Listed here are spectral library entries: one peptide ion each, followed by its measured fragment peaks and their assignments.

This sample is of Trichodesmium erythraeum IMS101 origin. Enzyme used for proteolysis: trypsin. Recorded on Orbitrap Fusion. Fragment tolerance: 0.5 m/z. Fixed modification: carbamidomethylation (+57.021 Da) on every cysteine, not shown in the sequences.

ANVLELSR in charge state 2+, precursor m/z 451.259
129.11 | 2,
130.11 | 2,
135.98 | 1,
141.00 | 13,
142.05 | 1,
152.02 | 2,
157.09 | 1,
158.05 | 10 = a2 or y1-NH3,
159.04 | 3,
169.04 | 21 = b2-NH3,
170.07 | 2,
173.11 | 1,
175.12 | 18 = y1,
176.08 | 2,
183.03 | 1,
185.12 | 5,
185.69 | 2,
186.11 | 70 = b2,
187.06 | 10,
197.05 | 1,
201.06 | 2,
202.12 | 2,
213.12 | 3,
214.14 | 2,
215.12 | 5,
223.18 | 2,
225.07 | 1,
227.12 | 2,
228.13 | 1,
239.06 | 1,
239.73 | 1,
240.09 | 21,
241.07 | 4,
243.09 | 7,
244.06 | 4,
245.05 | 9 = y2-NH3,
246.11 | 1,
251.15 | 1,
257.05 | 2 = a3,
258.05 | 3,
262.07 | 7 = y2,
263.11 | 1,
268.13 | 4 = b3-NH3,
269.10 | 1,
274.11 | 2,
282.14 | 2,
285.06 | 14 = b3,
286.13 | 3,
308.13 | 3,
309.16 | 2,
310.16 | 1,
312.14 | 1,
340.09 | 2,
341.15 | 1,
342.17 | 5,
343.14 | 1,
353.15 | 12,
354.12 | 2,
356.13 | 3,
357.16 | 2,
358.13 | 7 = y3-NH3,
359.15 | 3 = y3-NH3 isotope,
363.72 | 1,
375.21 | 29 = y3,
376.11 | 6 = y3 isotope,
399.17 | 1,
419.20 | 1,
425.21 | 1,
433.78 | 2,
469.27 | 2,
486.20 | 11 = y4-H2O,
487.19 | 6,
488.25 | 1,
504.25 | 72 = y4,
505.21 | 22 = y4 isotope,
505.62 | 2,
506.17 | 2,
581.28 | 1,
582.24 | 2,
583.26 | 1,
599.32 | 3 = y5-H2O,
600.25 | 3 = y5-NH3,
601.26 | 2 = y5-NH3 isotope,
617.31 | 100 = y5,
618.27 | 44 = y5 isotope,
618.79 | 1,
619.24 | 3,
698.32 | 2,
699.37 | 2,
716.35 | 45 = y6,
717.34 | 28,
718.23 | 2,
726.34 | 3,
727.33 | 2 = b7,
813.37 | 1,
814.42 | 1,
830.38 | 3 = y7,
831.36 | 2,
841.31 | 3,
842.38 | 2
Posterior probability: 0.99

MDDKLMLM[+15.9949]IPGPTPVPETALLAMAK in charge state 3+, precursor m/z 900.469
129.05 | 16,
169.06 | 17,
175.02 | 12,
197.04 | 12,
199.01 | 14,
227.09 | 17,
256.11 | 17,
278.07 | 15,
298.10 | 13,
308.08 | 14,
328.01 | 12,
335.12 | 24,
339.09 | 12,
341.11 | 15,
353.11 | 17,
356.05 | 14,
373.06 | 28,
387.12 | 14,
392.16 | 12,
396.98 | 13,
399.12 | 18,
420.21 | 16 = y4,
472.05 | 15 = b4-H2O,
500.17 | 12,
508.09 | 11,
521.14 | 19,
521.70 | 14,
522.71 | 22,
524.25 | 13,
533.25 | 13 = y5,
534.18 | 11,
537.87 | 15,
546.17 | 14,
549.21 | 15,
569.21 | 19,
583.19 | 14,
585.19 | 12 = b5-H2O,
601.19 | 14,
603.24 | 26 = b5,
625.23 | 11,
639.97 | 14,
646.31 | 16 = y6,
671.32 | 14,
687.24 | 14,
691.88 | 15,
696.34 | 13,
707.19 | 12,
707.62 | 17,
708.20 | 16,
715.73 | 14,
716.24 | 13 = b6-H2O,
730.31 | 18 = b13^2,
734.18 | 21 = b6,
737.65 | 12,
739.22 | 21,
740.93 | 29,
745.17 | 12,
749.33 | 16,
754.32 | 12,
755.23 | 23,
763.23 | 14,
767.57 | 14,
775.37 | 19,
788.38 | 12,
796.85 | 19 = y16^2,
797.33 | 19,
801.27 | 20,
818.30 | 32 = y8,
819.32 | 18 = y8 isotope,
820.11 | 14,
827.29 | 14,
847.30 | 18 = b7,
849.35 | 25,
874.32 | 19,
878.38 | 13,
905.31 | 13,
908.24 | 12,
915.40 | 15,
930.34 | 27,
931.25 | 12,
947.39 | 13 = y9,
956.30 | 17,
986.47 | 15,
994.37 | 15 = b8,
995.37 | 16,
1039.23 | 13,
1043.38 | 12,
1044.45 | 100 = y10,
1045.41 | 38 = y10 isotope,
1046.40 | 12,
1073.35 | 32,
1107.40 | 16 = b9,
1108.31 | 14 = b9 isotope,
1116.35 | 13,
1136.23 | 21,
1238.45 | 21,
1239.45 | 18,
1240.65 | 30 = y12,
1241.57 | 14,
1282.53 | 14
Posterior probability: 0.95

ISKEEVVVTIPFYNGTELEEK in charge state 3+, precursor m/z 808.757
129.07 | 19,
136.00 | 18 = Imm-Y,
147.08 | 13 = y1,
157.02 | 16,
170.99 | 13,
183.08 | 16,
217.13 | 46,
218.17 | 15,
245.06 | 43,
258.01 | 21 = y2-H2O,
270.06 | 20,
272.16 | 20,
282.07 | 15,
331.11 | 15,
387.13 | 16 = y3-H2O,
393.20 | 14 = b7^2,
401.09 | 21,
410.18 | 15,
444.15 | 19,
445.11 | 18,
458.19 | 15 = b4,
477.70 | 16,
518.18 | 24 = y4,
519.24 | 19,
522.07 | 17,
525.11 | 13,
526.17 | 15,
573.21 | 14,
585.19 | 17,
586.28 | 16,
587.38 | 26,
588.18 | 15,
625.05 | 14,
650.23 | 21,
655.27 | 16,
658.22 | 20,
663.11 | 14,
664.21 | 18 = y11^2,
664.80 | 15,
667.65 | 24,
668.28 | 15 = b6-H2O,
680.28 | 14,
683.16 | 17,
686.31 | 60 = b6,
687.33 | 25 = b6 isotope,
696.27 | 13,
724.30 | 15,
737.06 | 14,
740.72 | 14,
748.27 | 18 = y6,
755.30 | 16,
755.73 | 20,
757.36 | 24 = a7,
759.83 | 21,
767.36 | 20 = b7-H2O,
769.36 | 14,
771.39 | 16,
772.26 | 22,
773.25 | 21,
785.27 | 98 = b7,
786.35 | 43 = b7 isotope,
787.43 | 21,
788.23 | 23 = y7-NH3,
791.16 | 20,
805.28 | 44 = y7,
806.36 | 27 = y7 isotope,
814.96 | 17,
825.70 | 21,
851.35 | 14,
868.26 | 28,
869.39 | 17,
870.43 | 15,
884.36 | 26 = b8,
886.38 | 24,
887.37 | 15,
894.43 | 14,
919.34 | 48 = y8,
920.37 | 28 = y8 isotope,
942.39 | 16,
961.46 | 14,
967.46 | 28 = b9-H2O,
968.51 | 27,
969.44 | 22,
985.51 | 15 = b9,
1039.48 | 100,
1039.88 | 18,
1040.44 | 52,
1065.33 | 14 = y9-NH3,
1073.49 | 24,
1082.41 | 62 = y9,
1083.48 | 41 = y9 isotope,
1084.41 | 32,
1199.43 | 17,
1229.39 | 35 = y10,
1230.38 | 23 = y10 isotope,
1231.40 | 17,
1326.43 | 93 = y11,
1327.50 | 84 = y11 isotope,
1328.55 | 45,
1329.50 | 18
Posterior probability: 0.99